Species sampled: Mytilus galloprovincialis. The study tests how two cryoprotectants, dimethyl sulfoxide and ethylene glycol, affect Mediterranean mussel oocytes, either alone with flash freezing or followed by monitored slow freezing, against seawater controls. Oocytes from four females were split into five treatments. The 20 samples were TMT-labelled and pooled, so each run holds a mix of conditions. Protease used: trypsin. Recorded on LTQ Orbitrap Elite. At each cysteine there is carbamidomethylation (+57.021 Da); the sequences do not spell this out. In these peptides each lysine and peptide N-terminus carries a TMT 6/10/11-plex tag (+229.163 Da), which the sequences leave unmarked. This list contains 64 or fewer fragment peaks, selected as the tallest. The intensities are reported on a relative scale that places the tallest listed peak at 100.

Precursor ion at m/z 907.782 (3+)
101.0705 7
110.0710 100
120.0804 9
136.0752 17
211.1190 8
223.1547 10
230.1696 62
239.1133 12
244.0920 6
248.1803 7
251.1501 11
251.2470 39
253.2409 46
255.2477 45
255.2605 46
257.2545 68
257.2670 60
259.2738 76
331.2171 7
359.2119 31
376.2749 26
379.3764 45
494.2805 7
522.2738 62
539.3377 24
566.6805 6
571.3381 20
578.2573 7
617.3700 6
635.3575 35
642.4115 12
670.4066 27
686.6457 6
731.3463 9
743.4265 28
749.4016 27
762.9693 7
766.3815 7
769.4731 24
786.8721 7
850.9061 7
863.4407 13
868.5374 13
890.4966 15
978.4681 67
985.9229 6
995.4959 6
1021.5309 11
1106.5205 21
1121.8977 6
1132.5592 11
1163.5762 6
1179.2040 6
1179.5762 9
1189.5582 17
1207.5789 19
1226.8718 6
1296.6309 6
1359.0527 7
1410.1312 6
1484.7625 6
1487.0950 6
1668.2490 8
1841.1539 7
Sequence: EYINNDQTHIDQMFGFYK
Probability correct: 0.99
PTMs: only the fixed ones
Theoretical neutral mass: 2720.3310 Da
Source protein: Counting factor associated protein D (MGAL_10B055148, A0A8B6BSD4)
Location: 232-249
Species: Mytilus galloprovincialis
Peak labels: imm. Q 101.07, imm. H 110.07, imm. F 120.08, imm. Y 136.08, int TH-CO 211.12, int HI-CO 223.15, whole tag 230.17, int TH 239.11, int DQ 244.09, int HI 251.15, a1+ 331.22, b1+ 359.21, y1+ 376.27, a2+ 494.28, b2+ 522.27, y2+ 539.34, b3+ 635.36, y4+ 743.43, b4+ 749.40, b11++ 786.87, b12++ 850.91, b5+ 863.44, y5+ 890.50, b6+ 978.47, y6+ 1021.53, b7+ 1106.52, y7-NH3+ 1132.56, a8+ 1179.58, b8-H2O+ 1189.56, b8+ 1207.58